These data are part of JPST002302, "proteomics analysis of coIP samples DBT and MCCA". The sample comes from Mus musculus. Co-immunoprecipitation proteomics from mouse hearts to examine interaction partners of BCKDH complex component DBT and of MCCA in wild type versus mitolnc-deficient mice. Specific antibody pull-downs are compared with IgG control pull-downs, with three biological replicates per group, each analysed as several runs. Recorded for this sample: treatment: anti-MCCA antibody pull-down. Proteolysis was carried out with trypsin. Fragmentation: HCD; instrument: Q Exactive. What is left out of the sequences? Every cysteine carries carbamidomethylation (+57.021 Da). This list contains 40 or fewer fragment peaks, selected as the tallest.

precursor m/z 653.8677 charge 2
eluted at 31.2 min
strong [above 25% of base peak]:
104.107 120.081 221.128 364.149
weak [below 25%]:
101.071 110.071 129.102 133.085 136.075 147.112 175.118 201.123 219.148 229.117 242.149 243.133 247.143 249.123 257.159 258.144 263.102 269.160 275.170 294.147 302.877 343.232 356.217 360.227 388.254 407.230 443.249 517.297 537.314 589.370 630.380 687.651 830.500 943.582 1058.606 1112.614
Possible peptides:
1. TFDISILEIQK, probability 0.99
Modified residues: none; Molecular formula: C60H99N13O19; Intensity explained: 67%; Cleavages seen: 8 of 10; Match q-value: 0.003; Protein's organism: Mus musculus; Neutral mass: 1305.721 Da; Specificity: one end was not made by the enzyme
Annotation: y1 (147.11) | y2 (275.17) | y3 (388.25) | y4 (517.30) | y5 (630.38) | y7 (830.50) | y8 (943.58) | y9 (1058.61) | b2 (249.12) | b3 (364.15) | y1-H2O (129.10) | y2-H2O (257.16) | y2-NH3 (258.14) | a2 (221.13) | internal IS (201.12) | internal DI (229.12) | internal IQ (242.15) | internal LE (243.13) | internal FD (263.10) | internal ILE (356.22) | internal SILE (443.25) | immonium Q (101.07) | immonium F (120.08)